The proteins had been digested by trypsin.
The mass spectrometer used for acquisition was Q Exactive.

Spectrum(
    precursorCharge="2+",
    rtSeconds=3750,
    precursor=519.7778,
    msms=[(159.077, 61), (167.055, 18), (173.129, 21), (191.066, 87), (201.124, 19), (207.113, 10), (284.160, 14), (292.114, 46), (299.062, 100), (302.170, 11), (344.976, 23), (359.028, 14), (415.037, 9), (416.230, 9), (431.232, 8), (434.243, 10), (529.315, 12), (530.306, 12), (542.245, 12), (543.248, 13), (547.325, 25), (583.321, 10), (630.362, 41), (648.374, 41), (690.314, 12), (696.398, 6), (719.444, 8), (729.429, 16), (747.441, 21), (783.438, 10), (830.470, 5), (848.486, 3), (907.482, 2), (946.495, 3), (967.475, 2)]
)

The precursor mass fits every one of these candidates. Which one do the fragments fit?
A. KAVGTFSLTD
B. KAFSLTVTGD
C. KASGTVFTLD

B - KAFSLTVTGD.

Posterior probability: 99%
Peak labels:
159.077: internal-TG
173.129: internal-SL-CO
191.066: y2
201.124: internal-SL
284.160: internal-SLT-H2O
292.114: y3
302.170: internal-SLT
416.230: b4-H2O
434.243: b4
529.315: b5-H2O
547.325: b5
630.362: b6-H2O
648.374: b6
719.444: a7
729.429: b7-H2O
747.441: b7
830.470: b8-H2O
848.486: b8